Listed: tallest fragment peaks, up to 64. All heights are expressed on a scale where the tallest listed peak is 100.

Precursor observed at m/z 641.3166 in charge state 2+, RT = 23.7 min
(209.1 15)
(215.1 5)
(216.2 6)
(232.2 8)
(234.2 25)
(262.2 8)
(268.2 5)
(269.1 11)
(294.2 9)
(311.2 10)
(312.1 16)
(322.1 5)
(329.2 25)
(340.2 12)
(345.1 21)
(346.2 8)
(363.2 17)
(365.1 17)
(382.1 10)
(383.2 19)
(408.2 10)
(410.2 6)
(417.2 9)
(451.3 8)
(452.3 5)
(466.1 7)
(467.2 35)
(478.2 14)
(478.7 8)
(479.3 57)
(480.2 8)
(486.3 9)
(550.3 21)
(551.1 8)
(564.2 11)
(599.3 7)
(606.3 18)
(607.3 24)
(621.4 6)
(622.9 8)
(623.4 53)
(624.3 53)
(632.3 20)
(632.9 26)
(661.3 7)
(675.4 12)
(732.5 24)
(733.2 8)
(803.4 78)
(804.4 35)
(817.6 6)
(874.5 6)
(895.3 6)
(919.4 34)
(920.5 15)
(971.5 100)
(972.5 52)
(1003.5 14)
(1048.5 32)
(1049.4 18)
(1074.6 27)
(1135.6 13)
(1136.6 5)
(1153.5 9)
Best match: [-17.0265]-QAKPAPVEDESK 99%
Modified residues: cyclisation to pyroglutamate on the N-terminus; Monoisotopic mass: 1280.6248 Da; Mass error: -4.8 ppm; Bonds covered: 9 of 11; From protein: Ribosome biogenesis protein NOP53 (AB1Y20_013265, A0AB34IL11); Position in protein: 224-235; Precursor neutral mass: 1280.619 Da
Annotated peaks:
y2	234.2
y3	363.2
y4	478.2
y5	607.3
y7	803.4
y8	874.5
y9	971.5
y9^2+	486.3
y10^2+	550.3
b3	311.2
b4	408.2
b5	479.3
b7	675.4
b9	919.4
b10	1048.5
b11	1135.6
y2-H2O	216.2
y3-H2O	345.1
b3-NH3	294.2
a5	451.3
precursor-H2O^2+	632.3
b5 isotope	480.2
b9 isotope	920.5
y9 isotope	972.5
b10 isotope	1049.4
b11 isotope	1136.6

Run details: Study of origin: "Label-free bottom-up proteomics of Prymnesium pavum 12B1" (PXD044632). Sample from Prymnesium parvum. Conditions of this sample: strain: 12B1; material: lyophilized cell pellet; extract: tryptic peptides (urea/SDS lysate). Proteins were proteolysed with trypsin. For these measurements the instrument was Orbitrap Fusion and fragmentation was done by CID. Fragment tolerance: 0.5 m/z.